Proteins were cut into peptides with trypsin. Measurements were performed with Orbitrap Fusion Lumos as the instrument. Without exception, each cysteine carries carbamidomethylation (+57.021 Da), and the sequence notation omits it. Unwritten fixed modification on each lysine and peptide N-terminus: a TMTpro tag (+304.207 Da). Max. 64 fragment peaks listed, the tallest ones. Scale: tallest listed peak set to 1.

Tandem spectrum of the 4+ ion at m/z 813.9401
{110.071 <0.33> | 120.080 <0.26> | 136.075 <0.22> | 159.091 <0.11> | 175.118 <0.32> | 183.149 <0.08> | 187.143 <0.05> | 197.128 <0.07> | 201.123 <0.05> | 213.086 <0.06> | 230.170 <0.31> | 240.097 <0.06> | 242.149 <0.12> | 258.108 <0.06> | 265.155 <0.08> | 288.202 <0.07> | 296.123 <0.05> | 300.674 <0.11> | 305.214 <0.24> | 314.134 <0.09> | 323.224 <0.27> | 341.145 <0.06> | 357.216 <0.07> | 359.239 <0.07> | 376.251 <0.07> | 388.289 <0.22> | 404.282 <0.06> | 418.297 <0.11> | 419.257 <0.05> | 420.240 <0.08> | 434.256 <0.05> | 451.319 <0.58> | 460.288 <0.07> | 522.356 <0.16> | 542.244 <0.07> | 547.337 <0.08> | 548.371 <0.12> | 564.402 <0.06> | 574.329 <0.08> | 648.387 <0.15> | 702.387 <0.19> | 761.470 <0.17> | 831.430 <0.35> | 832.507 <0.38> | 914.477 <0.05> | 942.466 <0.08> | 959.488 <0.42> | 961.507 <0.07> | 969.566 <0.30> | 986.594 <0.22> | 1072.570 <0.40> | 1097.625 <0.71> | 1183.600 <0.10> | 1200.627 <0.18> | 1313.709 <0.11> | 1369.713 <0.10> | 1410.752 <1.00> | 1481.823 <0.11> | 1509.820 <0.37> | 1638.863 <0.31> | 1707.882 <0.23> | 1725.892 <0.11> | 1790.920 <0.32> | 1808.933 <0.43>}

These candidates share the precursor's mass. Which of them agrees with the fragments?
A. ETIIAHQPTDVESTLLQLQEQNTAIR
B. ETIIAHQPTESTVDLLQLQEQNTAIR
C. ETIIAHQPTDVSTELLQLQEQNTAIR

Option A: ETIIAHQPTDVESTLLQLQEQNTAIR.

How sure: secure, 99%
Annotated peaks:
m/z 110.071: imm H
m/z 175.118: y1
m/z 240.097: int(QE-H2O)
m/z 242.149: int(LQ)
m/z 258.108: int(QE)
m/z 288.202: y2
m/z 296.123: int(PTD-H2O)
m/z 305.214: cleaved tag
m/z 314.134: int(PTD)
m/z 359.239: y3
m/z 434.256: b1
m/z 460.288: y4
m/z 542.244: int(PTDVE)
m/z 574.329: y5
m/z 648.387: b3
m/z 702.387: y6
m/z 761.470: b4
m/z 831.430: y7
m/z 832.507: b5
m/z 942.466: y8-NH3
m/z 959.488: y8
m/z 961.507: b15-H2O++
m/z 969.566: b6
m/z 1072.570: y9
m/z 1097.625: b7
m/z 1183.600: y10-NH3
m/z 1200.627: y10
m/z 1313.709: y11
m/z 1410.752: b10
m/z 1481.823: a11
m/z 1509.820: b11
m/z 1638.863: b12
m/z 1707.882: b13-H2O
m/z 1725.892: b13
m/z 1808.933: b14-H2O